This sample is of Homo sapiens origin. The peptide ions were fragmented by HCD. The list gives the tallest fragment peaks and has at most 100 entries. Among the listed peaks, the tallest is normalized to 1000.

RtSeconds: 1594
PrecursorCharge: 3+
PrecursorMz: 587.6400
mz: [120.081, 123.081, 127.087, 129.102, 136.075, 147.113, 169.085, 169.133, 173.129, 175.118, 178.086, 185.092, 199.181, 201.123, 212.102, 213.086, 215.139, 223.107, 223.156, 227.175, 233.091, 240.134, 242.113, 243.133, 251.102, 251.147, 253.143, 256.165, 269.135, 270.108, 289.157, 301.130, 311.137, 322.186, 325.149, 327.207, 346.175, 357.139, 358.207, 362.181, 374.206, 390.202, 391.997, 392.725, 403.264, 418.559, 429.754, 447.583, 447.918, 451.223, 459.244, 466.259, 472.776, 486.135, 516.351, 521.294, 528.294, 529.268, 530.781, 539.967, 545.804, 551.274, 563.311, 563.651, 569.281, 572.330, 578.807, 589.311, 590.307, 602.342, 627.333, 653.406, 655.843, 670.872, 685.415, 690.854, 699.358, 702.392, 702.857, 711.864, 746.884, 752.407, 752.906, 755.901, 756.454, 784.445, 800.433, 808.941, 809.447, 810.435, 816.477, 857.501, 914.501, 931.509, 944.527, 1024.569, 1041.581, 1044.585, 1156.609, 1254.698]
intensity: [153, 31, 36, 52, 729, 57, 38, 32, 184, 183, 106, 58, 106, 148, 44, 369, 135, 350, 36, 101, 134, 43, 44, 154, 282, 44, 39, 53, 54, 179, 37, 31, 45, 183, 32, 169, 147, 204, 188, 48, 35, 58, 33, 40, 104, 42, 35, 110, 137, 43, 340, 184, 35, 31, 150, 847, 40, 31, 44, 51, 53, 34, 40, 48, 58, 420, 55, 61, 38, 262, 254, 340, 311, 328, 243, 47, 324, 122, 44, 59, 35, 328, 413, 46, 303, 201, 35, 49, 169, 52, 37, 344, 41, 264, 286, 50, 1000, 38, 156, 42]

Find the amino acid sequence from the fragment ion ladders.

Given a precursor m/z of 587.6400 and a charge of 3+, the neutral mass equals 1759.898 Da.

y ladder, starting at 19.018 for water plus a proton, read from the C-terminus:
y1 175.118: +156.100 = R
y2 322.186: +147.068 = F
y3 459.244: +137.058 = H
y4 572.330: +113.086 = L/I
y5 685.415: +113.085 = L/I
y6 756.454: +71.039 = A
y7 857.501: +101.047 = T
y8 944.527: +87.026 = S
y9 1041.581: +97.054 = P
y10 1156.609: +115.028 = D
Step from the final y ion to the whole peptide (MH+): 604.30 = a gap, left open

From these steps alone: [604.30 Da]DPSTALLHFR. L = Leu or Ile.

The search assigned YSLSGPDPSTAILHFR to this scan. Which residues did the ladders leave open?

The gap of 604.30 is YSLSGP, calculated 604.286.
Calculated mass 1759.889 Da; observed 1759.898 Da.

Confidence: 0.99
Assigned peaks:
| m/z | ion |
|---|---|
| 120.08 | immonium F |
| 136.08 | immonium Y |
| 173.13 | SL-CO internal |
| 175.12 | y1 |
| 185.09 | PS internal |
| 199.18 | IL-CO internal |
| 201.12 | SL internal |
| 213.09 | PD internal |
| 223.11 | a2 |
| 223.16 | LH-CO internal |
| 227.18 | IL internal |
| 233.09 | b2-H2O |
| 242.11 | SGP internal |
| 251.10 | b2 |
| 251.15 | LH internal |
| 270.11 | GPD internal |
| 322.19 | y2 |
| 346.18 | b3-H2O |
| 357.14 | SGPD internal |
| 459.24 | y3 |
| 521.29 | y9++ |
| 572.33 | y4 |
| 578.81 | y10++ |
| 627.33 | y11++ |
| 655.84 | y12++ |
| 685.42 | y5 |
| 690.85 | y13-NH3++ |
| 699.36 | y13++ |
| 755.90 | y14++ |
| 756.45 | y6 |
| 857.50 | y7 |
| 944.53 | y8 |
| 1041.58 | y9 |
| 1156.61 | y10 |